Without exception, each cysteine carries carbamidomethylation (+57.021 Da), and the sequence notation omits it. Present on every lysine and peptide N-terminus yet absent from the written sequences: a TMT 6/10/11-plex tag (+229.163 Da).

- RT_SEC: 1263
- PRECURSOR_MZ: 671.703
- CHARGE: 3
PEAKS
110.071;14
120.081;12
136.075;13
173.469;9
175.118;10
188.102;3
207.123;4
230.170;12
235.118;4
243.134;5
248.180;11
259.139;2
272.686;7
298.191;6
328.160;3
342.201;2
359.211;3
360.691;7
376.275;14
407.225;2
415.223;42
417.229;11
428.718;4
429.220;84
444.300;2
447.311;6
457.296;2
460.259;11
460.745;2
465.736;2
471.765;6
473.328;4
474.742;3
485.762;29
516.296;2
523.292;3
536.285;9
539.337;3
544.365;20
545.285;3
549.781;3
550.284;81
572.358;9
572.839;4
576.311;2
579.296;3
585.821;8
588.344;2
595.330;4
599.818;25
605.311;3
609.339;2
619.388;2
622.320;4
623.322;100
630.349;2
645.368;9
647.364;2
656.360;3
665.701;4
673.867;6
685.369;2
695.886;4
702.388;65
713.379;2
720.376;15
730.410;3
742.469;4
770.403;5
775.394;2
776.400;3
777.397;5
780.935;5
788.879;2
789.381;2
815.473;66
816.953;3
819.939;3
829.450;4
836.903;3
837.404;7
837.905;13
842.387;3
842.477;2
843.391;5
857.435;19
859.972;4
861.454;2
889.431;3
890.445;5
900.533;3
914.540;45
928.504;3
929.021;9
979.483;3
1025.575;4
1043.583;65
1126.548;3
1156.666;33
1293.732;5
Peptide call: ETYPHLEVIGGNVVTR
Match confidence: 99%
Modified residues: only the fixed ones
Elemental formula: C87[13C]4H146N23[15N]O27
Matched intensity: 69%
Bond coverage: 14 of 15
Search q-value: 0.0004
Species: Chaetomium thermophilum
Measured neutral mass: 2012.087 Da
Residues the ladder does not order: V14-T15
What each peak is:
- b3, 623.32
- b5 2+, 429.22
- b7 2+, 550.28
- y8, 815.47
- y10, 1043.58
- y7, 702.39
- y9, 914.54
- y11, 1156.67
- b6 2+, 485.76
- b8 2+, 599.82
- b5, 857.44
- b4, 720.38
- imm H, 110.07
- imm Y, 136.08
- whole tag, 230.17
- b2, 460.26
- y1, 175.12
- y6, 645.37
- y12, 1293.73
- b12 2+, 770.40
- int. LE, 243.13
- y10-H2O, 1025.58
- int. PH-CO, 207.12
- a3, 595.33
- int. PH, 235.12
- precursor-H2O 3+, 665.70
- y13 2+, 695.89
- b9 2+, 656.36
- b1, 359.21
- int. GGNV, 328.16
- b13 2+, 819.94
- b3-H2O, 605.31
- int. LEV, 342.20
- int. PHLEV, 576.31
- b11 2+, 713.38
- y2-NH3, 259.14
- y12 2+, 647.36
- y5, 588.34

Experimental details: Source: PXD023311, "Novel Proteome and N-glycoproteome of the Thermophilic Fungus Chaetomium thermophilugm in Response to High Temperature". The sample comes from Thermochaetoides thermophila. Conditions of this sample: strain: CGMCC 3.17990; material: mycelium; medium: CCM medium; time: 3 days growth; temperature: 30, 50 and 55 °C mixed in one TMT set; fraction: 2. Proteolysis: trypsin. Fragmentation: HCD; instrument: Q Exactive Plus.